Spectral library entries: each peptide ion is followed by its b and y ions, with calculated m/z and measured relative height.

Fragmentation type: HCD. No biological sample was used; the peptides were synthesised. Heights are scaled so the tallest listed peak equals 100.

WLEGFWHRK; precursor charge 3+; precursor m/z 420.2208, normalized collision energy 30
147.113	8	y1
220.640	10	y3(2+)
303.214	31	y2
313.680	30	y4(2+)
387.214	20	y5(2+)
415.725	93	y6(2+)
440.273	95	y3
480.246	85	y7(2+)
536.788	100	y8(2+)
626.352	73	y4
633.303	2	b5
773.421	11	y5
830.442	61	y6
959.485	19	y7

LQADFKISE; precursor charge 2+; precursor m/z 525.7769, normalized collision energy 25
148.060	8	y1
235.092	11	y2
242.150	61	b2
313.187	8	b3
348.177	1	y3
428.214	2	b4
452.250	1	b8(2+)
469.235	13	y8(2+)
476.271	5	y4
623.340	12	y5
703.377	2	b6
738.367	15	y6
809.404	100	y7
816.461	7	b7
903.493	4	b8
937.463	5	y8

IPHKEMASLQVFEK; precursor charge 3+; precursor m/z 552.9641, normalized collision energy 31
147.113	42	y1
211.144	23	b2
261.650	3	y4(2+)
276.155	22	y2
325.679	3	y5(2+)
348.203	4	b3
382.221	4	y6(2+)
404.213	8	b7(2+)
423.224	57	y3
447.729	16	b8(2+)
504.271	9	b9(2+)
522.292	62	y4
568.300	11	b10(2+)
605.341	3	b5
617.834	6	b11(2+)
650.351	72	y5
655.345	24	y11(2+)
723.874	86	y12(2+)
736.381	3	b6
763.435	37	y6
772.401	100	y13(2+)
807.418	8	b7
850.467	46	y7
894.450	13	b8
921.504	24	y8
1007.534	6	b9
1052.544	10	y9
1181.587	18	y10
1309.682	15	y11

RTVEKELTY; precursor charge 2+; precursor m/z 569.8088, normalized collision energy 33
182.081	38	y1
283.129	74	y2
307.685	3	b5(2+)
357.224	20	b3
372.206	47	b6(2+)
428.748	46	b7(2+)
479.272	36	b8(2+)
486.267	91	b4
614.362	60	b5
743.405	100	b6
856.489	43	b7
957.536	5	b8

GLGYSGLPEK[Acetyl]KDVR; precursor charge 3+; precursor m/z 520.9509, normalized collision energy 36
171.113	21	b2
175.119	7	y1
228.134	10	b3
274.187	72	y2
344.211	4	y5(2+)
389.214	6	y3
408.732	1	y6(2+)
457.259	67	y7(2+)
478.230	3	b5
513.801	5	y8(2+)
517.309	7	y4
542.311	5	y9(2+)
585.828	14	y10(2+)
667.359	3	y11(2+)
687.415	14	y5
695.870	9	y12(2+)
816.457	9	y6
913.510	100	y7
1026.594	2	y8
1083.616	6	y9
1170.648	6	y10

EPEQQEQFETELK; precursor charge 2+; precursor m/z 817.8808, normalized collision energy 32
147.113	90	y1
260.197	83	y2
389.239	27	y3
490.287	97	y4
619.330	67	y5
640.312	17	y10(2+)
753.360	40	y12(2+)
766.398	100	y6
894.457	63	y7
1023.499	97	y8
1151.558	60	y9
1279.616	20	y10
1408.659	30	y11

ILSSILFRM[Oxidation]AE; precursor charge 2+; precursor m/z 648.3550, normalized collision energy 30
148.060	5	y1
227.175	60	b2
314.207	14	b3
401.239	13	b4
514.324	8	b5
522.234	14	y4
539.310	7	b9(2+)
591.813	35	y10(2+)
669.302	37	y5
782.387	62	y6
895.471	16	y7
982.503	24	y8
1069.535	100	y9
1077.613	6	b9
1182.619	23	y10

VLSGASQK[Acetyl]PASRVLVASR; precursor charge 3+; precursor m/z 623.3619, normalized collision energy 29
213.160	9	b2
300.192	1	b3
528.320	10	y10(2+)
613.372	7	y11(2+)
677.402	6	y12(2+)
720.918	20	y13(2+)
756.436	7	y14(2+)
784.947	19	y15(2+)
828.463	100	y16(2+)
885.005	6	y17(2+)

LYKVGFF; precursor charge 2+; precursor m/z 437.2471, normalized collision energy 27
166.086	32	y1
277.155	10	b2
313.155	9	y2
370.176	3	y3
380.705	2	y6(2+)
469.245	10	y4
504.318	3	b4
561.340	3	b5
597.340	95	y5
708.408	10	b6
760.403	100	y6

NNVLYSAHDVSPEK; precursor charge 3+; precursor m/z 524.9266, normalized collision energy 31
147.113	14	y1
229.093	43	b2
276.155	1	y2
328.162	16	b3
373.208	16	y3
406.201	16	y7(2+)
441.719	11	y8(2+)
460.240	13	y4
485.235	42	y9(2+)
559.309	8	y5
566.767	100	y10(2+)
623.309	98	y11(2+)
672.843	30	y12(2+)
674.336	17	y6
729.865	4	y13(2+)
811.394	16	y7
882.432	11	y8
969.464	28	y9
1132.527	15	y10
1245.611	2	y11